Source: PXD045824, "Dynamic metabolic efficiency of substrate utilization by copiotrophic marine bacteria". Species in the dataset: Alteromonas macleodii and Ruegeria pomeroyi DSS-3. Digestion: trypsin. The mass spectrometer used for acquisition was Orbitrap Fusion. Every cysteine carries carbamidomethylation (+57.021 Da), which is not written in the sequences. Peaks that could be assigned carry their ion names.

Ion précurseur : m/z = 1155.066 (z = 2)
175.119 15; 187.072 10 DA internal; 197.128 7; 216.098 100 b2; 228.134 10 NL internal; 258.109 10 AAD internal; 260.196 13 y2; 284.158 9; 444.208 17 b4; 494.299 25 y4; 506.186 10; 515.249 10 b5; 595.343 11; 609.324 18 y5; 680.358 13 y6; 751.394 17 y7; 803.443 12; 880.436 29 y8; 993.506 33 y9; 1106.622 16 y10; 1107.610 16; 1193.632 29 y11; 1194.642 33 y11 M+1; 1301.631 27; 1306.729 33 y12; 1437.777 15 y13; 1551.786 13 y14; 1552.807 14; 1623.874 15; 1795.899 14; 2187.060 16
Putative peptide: TNLDAGDANMLSLLEAADAYIK
P(correct): 99%
Other possibilities: n/a
Monoisotopic mass: 2308.1257 Da; Share of listed intensity explained: 73%; Bonds covered: 15 of 21; Neutral mass: 2308.117 Da; Residues whose order the peaks leave open: T1-N2, L3-D4, G6-A8, A19-Y20, I21-K22